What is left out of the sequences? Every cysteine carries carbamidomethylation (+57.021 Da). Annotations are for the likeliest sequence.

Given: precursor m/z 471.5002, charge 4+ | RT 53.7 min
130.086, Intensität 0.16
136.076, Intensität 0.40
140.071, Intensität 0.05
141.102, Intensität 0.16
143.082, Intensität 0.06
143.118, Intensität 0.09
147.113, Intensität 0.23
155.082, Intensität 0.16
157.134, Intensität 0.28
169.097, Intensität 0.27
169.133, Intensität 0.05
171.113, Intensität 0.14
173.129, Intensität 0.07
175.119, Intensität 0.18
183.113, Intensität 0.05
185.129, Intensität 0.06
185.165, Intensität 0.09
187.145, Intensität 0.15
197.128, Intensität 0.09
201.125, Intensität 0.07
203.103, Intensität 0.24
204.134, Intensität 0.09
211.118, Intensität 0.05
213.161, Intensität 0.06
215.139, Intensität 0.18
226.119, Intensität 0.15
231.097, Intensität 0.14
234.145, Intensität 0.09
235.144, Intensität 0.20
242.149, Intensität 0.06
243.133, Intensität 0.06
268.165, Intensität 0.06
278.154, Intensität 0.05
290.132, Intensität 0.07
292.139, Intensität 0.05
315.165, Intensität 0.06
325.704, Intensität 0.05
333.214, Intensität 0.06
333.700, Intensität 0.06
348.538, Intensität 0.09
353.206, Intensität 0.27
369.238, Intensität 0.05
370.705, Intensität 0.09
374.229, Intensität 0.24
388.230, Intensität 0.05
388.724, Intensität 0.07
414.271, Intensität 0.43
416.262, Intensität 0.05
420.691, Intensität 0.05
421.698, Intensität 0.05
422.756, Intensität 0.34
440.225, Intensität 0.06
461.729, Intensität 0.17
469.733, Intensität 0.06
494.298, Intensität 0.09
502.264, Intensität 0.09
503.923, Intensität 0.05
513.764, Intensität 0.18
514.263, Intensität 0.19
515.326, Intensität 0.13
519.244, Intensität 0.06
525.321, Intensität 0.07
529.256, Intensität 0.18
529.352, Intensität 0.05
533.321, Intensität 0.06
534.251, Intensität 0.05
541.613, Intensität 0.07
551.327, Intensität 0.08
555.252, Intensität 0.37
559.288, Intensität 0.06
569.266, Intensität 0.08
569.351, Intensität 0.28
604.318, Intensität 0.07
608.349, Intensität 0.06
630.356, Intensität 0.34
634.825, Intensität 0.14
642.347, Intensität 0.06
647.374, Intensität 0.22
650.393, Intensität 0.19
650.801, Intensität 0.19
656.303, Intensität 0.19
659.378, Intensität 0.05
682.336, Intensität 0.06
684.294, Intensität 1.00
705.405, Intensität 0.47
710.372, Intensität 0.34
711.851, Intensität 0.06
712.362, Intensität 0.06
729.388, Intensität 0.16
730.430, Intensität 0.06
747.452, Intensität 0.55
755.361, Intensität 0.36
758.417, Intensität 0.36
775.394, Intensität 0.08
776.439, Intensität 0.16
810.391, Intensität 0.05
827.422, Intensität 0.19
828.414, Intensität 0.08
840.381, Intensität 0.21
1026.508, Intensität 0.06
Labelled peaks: 684.294 -> b6, 705.405 -> y7, 414.271 -> y4, 555.252 -> b5, 353.206 -> y7 2+, 147.113 -> y1, 840.381 -> b8, 656.303 -> a6, 130.086 -> y1-NH3, 776.439 -> y8, 226.119 -> int. GPA, 204.134 -> y2, 348.538 -> y11 3+, 551.327 -> y5, 388.724 -> y8 2+, 440.225 -> b4, 608.349 -> y6, 268.165 -> int. PAV, 242.149 -> int. AVA, 292.139 -> int. PGH, 211.118 -> b2-NH3, 420.691 -> b8 2+
Sequence: ARPDDEVGPAVAPGHPLGK (prob. 0.99)
Modified residues: none | Calculated monoisotopic mass: 1881.9697 Da | Precursor error: +1.1 ppm | Intensity explained: 30% | Backbone bonds with an ion: 11 of 18 | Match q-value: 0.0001 | Protein match: Choline/ethanolamine transporter FLVCR1 (Flvcr1, B2RXV4) | Protein positions: 2-20 | Order not fixed by the main ion series: A1-D4, V7-G8, P9-V11, P16-L17

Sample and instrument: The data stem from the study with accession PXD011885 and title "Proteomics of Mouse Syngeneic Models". The sample is from Mus musculus. The sample: strain: 4T1; tumor type: breast cancer; extract: membrane-enriched fraction. The proteins underwent trypsin digestion. Spectra from Q Exactive, fragmentation method HCD.